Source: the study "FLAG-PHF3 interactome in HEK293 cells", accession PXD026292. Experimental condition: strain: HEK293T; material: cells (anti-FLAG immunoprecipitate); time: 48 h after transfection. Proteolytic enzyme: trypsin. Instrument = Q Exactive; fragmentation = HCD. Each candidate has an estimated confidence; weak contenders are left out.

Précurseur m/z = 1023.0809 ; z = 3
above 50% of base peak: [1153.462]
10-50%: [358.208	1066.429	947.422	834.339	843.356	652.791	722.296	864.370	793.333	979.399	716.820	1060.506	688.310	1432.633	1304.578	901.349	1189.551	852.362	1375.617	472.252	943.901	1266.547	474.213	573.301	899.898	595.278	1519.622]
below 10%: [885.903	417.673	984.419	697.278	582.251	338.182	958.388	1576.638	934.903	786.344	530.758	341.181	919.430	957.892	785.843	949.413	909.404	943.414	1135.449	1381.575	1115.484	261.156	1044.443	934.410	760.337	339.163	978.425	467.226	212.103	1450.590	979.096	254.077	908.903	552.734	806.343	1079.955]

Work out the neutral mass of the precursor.
Taking the proton mass 1.00728 off the m/z and then multiplying by 3 gives 3066.221 Da.

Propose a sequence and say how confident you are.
{"LSHEDDHILEDAGSS[Phospho]DISSDAAC[Methylthio]TNPNK": "probable, 85%", "LSHEDDHILEDAGS[Phospho]SDISSDAAC[Methylthio]TNPNK": "unlikely, 15%"}

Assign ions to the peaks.
internal NP at 212.103; y2 at 261.156; b3 at 338.182; y3-NH3 at 341.181; y3 at 358.208; b7++ at 417.673; b4 at 467.226; y4 at 472.252; b8++ at 474.213; b9++ at 530.758; y5 at 573.301; b5 at 582.251; b10++ at 595.278; b11++ at 652.791; b12++ at 688.310; b6 at 697.278; b13++ at 716.820; y6 at 722.296; b14++ at 760.337; y7 at 793.333; a7 at 806.343; b7 at 834.339; b16-H3PO4++ at 852.362; y8 at 864.370; b16++ at 901.349; b17-H3PO4++ at 908.903; b17-H3PO4++ isotope at 909.404; a8 at 919.430; b8 at 947.422; b17++ at 957.892; b17++ isotope at 958.388; y9 at 979.399; b9 at 1060.506; y10 at 1066.429; y11-H2O at 1135.449; y11 at 1153.462; b10 at 1189.551; y12 at 1266.547; b11 at 1304.578; b12 at 1375.617; y13 at 1381.575; b13 at 1432.633; y14-H3PO4 at 1450.590

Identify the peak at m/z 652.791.
The peak at m/z 652.791 is assigned to b11++, which represents the first 11 residues (LSHEDDHILED), charge 2+.